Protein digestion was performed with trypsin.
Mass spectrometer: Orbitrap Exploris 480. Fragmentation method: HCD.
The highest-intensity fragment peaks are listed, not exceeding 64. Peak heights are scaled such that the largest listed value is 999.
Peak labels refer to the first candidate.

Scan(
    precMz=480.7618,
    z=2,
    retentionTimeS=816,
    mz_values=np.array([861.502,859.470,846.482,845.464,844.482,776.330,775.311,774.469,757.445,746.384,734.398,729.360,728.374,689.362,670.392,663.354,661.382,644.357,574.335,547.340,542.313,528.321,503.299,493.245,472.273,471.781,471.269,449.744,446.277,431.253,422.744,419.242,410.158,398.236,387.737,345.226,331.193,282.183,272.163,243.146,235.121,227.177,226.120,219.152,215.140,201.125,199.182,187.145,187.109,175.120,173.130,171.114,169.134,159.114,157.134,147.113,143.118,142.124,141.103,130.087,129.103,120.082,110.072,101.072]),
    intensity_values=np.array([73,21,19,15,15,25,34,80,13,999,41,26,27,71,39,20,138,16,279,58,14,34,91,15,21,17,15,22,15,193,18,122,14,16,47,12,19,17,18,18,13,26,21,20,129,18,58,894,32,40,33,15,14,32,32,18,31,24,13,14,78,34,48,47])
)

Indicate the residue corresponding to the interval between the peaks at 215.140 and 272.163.
That is a gap of 57.023, so it matches glycine (G) (residue mass 57.021).

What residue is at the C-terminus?
R = arginine.

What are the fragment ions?
175.120 y1; 345.226 y3; 446.277 y4; 503.299 y5; 574.335 y6; 689.362 y7; 746.384 y8; 859.470 y9; 215.140 b2; 272.163 b3; 243.146 y5-H2O^2; 728.374 y8-H2O; 729.360 y8-NH3; 187.145 a2; 143.118 int. IG-CO; 171.114 int. IG

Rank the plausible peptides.
TIGDAGTLGR (firm, 99%)

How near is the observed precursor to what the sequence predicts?
theoretical_mz=480.7591; error=+5.7 ppm.

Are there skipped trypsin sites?
The peptide contains none.

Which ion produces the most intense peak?
Identity of m/z 746.384: y8 - the last 8 residues (GDAGTLGR), charge 1+.

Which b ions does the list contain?
b2 and b3.